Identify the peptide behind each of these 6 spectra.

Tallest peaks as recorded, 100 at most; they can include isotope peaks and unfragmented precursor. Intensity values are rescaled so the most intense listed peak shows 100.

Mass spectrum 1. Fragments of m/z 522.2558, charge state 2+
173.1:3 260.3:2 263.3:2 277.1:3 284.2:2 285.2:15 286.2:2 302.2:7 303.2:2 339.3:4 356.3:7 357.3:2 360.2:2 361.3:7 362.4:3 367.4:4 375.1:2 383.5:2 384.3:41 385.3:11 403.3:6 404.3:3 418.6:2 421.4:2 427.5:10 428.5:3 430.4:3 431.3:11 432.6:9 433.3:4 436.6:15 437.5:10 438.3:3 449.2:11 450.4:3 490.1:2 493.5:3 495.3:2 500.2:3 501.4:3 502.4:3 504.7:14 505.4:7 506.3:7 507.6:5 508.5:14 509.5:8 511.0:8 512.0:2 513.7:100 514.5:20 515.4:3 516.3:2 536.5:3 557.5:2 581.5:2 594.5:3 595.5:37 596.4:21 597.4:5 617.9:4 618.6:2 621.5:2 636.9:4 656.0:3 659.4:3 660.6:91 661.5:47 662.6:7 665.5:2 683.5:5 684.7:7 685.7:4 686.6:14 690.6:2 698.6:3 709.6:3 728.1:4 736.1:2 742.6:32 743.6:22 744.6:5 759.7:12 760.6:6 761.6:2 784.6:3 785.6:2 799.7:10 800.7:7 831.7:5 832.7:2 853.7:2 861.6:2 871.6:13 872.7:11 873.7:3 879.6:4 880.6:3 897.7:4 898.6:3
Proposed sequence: GDEFSFTIK (0.99)
Fragment matches: 260.3 is y2, 361.3 is y3, 508.5 is y4, 595.5 is y5, 742.6 is y6, 871.6 is y7, 436.6 is y7(2+), 173.1 is b2, 302.2 is b3, 449.2 is b4, 683.5 is b6, 427.5 is y7-H2O(2+), 284.2 is b3-H2O, 285.2 is b3-NH3, 431.3 is b4-H2O, 665.5 is b6-H2O, 879.6 is b8-H2O, 513.7 is prec-H2O(2+), 450.4 is b4 13C

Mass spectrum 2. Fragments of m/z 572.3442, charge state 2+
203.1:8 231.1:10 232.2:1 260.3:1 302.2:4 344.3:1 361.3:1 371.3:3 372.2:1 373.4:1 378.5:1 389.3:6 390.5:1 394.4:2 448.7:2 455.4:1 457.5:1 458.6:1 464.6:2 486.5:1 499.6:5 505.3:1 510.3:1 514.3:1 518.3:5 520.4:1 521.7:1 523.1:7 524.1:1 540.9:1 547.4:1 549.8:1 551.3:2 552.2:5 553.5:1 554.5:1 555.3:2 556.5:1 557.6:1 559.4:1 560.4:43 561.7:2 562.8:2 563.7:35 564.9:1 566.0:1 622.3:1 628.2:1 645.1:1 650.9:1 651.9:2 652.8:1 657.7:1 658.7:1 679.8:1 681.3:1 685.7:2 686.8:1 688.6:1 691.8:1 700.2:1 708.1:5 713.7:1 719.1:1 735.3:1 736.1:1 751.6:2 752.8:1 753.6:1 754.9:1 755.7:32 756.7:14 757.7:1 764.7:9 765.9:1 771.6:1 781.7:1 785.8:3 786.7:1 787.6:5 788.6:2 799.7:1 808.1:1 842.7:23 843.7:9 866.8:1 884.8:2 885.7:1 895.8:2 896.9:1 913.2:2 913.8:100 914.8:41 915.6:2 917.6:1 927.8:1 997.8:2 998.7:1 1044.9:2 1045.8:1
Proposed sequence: VMASPTALLLK (0.99)
Fragment matches: 755.7 is y7, 842.7 is y8, 913.8 is y9, 1044.9 is y10, 523.1 is y10(2+), 231.1 is b2, 302.2 is b3, 389.3 is b4, 997.8 is b10, 371.3 is b4-H2O, 203.1 is a2, 563.7 is prec-H2O(2+), 372.2 is b4-H2O 13C, 390.5 is b4 13C, 756.7 is y7 13C, 843.7 is y8 13C, 914.8 is y9 13C, 998.7 is b10 13C, 1045.8 is y10 13C

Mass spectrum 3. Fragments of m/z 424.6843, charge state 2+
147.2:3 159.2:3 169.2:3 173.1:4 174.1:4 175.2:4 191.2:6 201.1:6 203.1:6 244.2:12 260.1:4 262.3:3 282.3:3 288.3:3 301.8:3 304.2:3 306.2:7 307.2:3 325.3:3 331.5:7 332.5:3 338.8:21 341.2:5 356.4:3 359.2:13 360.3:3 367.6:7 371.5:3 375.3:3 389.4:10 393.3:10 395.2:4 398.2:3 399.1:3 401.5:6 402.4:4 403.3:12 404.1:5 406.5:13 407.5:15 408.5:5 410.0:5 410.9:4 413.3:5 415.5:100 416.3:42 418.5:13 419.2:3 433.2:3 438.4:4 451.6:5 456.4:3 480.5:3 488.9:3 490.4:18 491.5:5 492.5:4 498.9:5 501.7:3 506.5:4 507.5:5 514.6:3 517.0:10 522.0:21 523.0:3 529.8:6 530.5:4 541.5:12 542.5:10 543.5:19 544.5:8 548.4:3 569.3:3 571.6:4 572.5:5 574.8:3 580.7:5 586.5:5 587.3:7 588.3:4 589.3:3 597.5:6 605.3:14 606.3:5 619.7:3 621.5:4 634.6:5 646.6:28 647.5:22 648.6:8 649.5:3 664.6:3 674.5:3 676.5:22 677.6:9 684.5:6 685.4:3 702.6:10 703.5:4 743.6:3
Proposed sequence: GDWMDPK (0.85)
Fragment matches: 147.2 is y1, 244.2 is y2, 676.5 is y5, 338.8 is y5(2+), 173.1 is b2, 605.3 is b5, 587.3 is b5-H2O, 359.2 is b3 or y3, 490.4 is y4 or b4, 415.5 is prec-H2O(2+), 159.2 is imm. W, 606.3 is b5 13C, 677.6 is y5 13C

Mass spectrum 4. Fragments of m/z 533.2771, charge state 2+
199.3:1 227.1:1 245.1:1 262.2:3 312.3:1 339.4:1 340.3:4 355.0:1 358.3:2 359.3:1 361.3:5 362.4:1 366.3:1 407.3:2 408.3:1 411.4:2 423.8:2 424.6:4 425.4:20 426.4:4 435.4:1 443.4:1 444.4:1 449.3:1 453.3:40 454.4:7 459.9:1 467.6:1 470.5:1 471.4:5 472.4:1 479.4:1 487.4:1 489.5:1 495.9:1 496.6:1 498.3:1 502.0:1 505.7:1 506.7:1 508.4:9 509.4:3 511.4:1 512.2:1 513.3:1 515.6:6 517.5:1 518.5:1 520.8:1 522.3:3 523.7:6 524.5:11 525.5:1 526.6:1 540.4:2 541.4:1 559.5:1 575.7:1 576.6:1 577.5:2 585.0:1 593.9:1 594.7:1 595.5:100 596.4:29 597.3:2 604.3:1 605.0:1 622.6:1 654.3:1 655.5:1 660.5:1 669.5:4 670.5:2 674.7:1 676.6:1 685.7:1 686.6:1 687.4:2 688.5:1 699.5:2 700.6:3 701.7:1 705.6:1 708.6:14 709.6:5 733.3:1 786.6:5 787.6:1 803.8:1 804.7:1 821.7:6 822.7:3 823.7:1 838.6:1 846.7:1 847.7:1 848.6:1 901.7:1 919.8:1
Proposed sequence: EDLISFVDK (0.99)
Organism: Selaginella moellendorffii
Fragment matches: 262.2 is y2, 361.3 is y3, 508.4 is y4, 595.5 is y5, 708.6 is y6, 821.7 is y7, 358.3 is b3, 471.4 is b4, 577.5 is y5-H2O, 340.3 is b3-H2O, 453.3 is b4-H2O, 540.4 is b5-H2O, 786.6 is b7-H2O, 524.5 is prec-H2O(2+), 359.3 is b3 13C, 362.4 is y3 13C, 454.4 is b4-H2O 13C, 472.4 is b4 13C, 509.4 is y4 13C, 541.4 is b5-H2O 13C, 596.4 is y5 13C, 709.6 is y6 13C, 787.6 is b7-H2O 13C, 822.7 is y7 13C

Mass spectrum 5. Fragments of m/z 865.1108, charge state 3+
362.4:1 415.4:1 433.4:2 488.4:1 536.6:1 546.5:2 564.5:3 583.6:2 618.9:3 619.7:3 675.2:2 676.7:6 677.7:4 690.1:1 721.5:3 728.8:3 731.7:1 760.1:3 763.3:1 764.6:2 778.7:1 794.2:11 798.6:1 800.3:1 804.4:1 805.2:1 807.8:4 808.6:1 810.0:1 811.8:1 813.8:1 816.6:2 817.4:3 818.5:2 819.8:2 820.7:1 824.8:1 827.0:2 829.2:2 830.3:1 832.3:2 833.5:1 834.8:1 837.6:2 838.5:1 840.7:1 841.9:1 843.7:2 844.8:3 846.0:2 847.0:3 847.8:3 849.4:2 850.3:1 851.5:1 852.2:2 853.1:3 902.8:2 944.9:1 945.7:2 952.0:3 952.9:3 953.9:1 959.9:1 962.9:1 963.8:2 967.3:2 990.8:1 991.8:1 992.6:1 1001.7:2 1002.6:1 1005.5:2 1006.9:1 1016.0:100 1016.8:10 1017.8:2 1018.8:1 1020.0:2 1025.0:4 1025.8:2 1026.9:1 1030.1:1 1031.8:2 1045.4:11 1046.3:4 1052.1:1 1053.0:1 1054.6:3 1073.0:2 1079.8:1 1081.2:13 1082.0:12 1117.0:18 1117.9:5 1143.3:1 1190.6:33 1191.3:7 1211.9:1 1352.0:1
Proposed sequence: TLFAMPETALGLHPDVGASYFLSR (0.99)
Fragment matches: 760.1 is y14(2+), 1016.0 is y19(2+), 1081.2 is y20(2+), 1117.0 is y21(2+), 1190.6 is y22(2+), 794.2 is y22(3+), 564.5 is b5

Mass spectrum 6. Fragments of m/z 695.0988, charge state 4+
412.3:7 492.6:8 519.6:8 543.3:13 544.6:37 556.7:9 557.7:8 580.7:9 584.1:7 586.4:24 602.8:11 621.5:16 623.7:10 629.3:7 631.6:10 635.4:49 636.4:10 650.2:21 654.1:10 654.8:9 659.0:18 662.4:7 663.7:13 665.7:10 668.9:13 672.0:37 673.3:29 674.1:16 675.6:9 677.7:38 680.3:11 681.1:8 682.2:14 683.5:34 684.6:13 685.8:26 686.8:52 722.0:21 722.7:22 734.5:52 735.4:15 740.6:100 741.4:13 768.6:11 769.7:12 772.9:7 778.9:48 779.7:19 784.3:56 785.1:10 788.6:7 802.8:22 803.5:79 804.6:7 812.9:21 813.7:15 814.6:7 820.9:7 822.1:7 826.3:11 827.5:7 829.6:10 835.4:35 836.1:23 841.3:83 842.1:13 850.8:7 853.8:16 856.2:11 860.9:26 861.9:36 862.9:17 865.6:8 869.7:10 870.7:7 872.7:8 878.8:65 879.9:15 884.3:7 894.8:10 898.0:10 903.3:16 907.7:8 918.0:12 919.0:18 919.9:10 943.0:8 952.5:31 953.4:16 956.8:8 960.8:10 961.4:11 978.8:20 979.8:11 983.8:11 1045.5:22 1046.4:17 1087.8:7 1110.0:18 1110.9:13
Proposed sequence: AGENGMEWFSIITTEKPVFSHLAGR (0.90)
Fragment matches: 722.0 is y13(2+), 778.9 is y14(2+), 835.4 is y15(2+), 878.8 is y16(2+), 952.5 is y17(2+), 635.4 is y17(3+), 898.0 is b16(2+), 943.0 is y17-H2O(2+)

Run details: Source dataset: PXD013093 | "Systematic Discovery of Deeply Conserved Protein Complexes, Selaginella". The biological material was derived from Selaginella moellendorffii. The digesting enzyme was trypsin. Which instrument? Orbitrap Fusion Lumos. Expect fragment mass errors of up to 0.5 m/z.